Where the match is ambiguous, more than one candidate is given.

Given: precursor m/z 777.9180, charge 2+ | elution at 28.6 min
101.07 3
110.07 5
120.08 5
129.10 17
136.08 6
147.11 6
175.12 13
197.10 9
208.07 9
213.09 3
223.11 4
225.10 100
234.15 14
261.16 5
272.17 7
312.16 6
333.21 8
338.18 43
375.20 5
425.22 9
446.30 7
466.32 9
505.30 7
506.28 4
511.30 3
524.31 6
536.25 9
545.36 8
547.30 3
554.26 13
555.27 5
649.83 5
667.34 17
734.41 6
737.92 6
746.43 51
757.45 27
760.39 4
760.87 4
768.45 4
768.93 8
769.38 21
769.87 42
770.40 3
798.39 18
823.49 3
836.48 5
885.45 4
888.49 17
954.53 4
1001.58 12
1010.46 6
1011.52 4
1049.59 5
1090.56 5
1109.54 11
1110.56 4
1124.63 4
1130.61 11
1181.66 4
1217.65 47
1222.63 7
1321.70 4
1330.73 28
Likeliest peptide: SHISEIMPDVLVSK
Certainty: 99%
Mods: none; Calculated monoisotopic mass: 1553.8123 Da; Error: +5.9 ppm; Intensity explained: 63%; Backbone bonds with an ion: 12 of 13; Source protein: Flavorubredoxin (SAMN02745219_01640, A0A1M6G5M6); Position in protein: 286-299; Cleavage: one end was not made by the enzyme; Order taken from the database: P8-D9
Peak annotations:
H immonium: 110.07
y1-H2O: 129.10
y1: 147.11
a2: 197.10
internal PD: 213.09
b2: 225.10
y2: 234.15
internal PDV: 312.16
y3: 333.21
b3: 338.18
b4: 425.22
y4: 446.30
internal PDVLV: 524.31
b5-H2O: 536.25
y5: 545.36
b5: 554.26
b10²⁺: 555.27
b6: 667.34
y13²⁺: 734.41
y7: 757.45
b7: 798.39
y8: 888.49
y9: 1001.58
b9: 1010.46
b10: 1109.54
y10: 1130.61
y11: 1217.65
b11: 1222.63
b12: 1321.70
y12: 1330.73

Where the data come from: Sample species: Desulfofundulus sp. TPOSR. Sample conditions: strain: TPOSR (DSM 110707); genome: GCF_011393055.1; material: cells; treatment: lactate (20 mM) as electron donor; time: mid-exponential phase. The enzyme used for digestion was trypsin. Fragmentation by HCD; spectra measured on Orbitrap Exploris 480.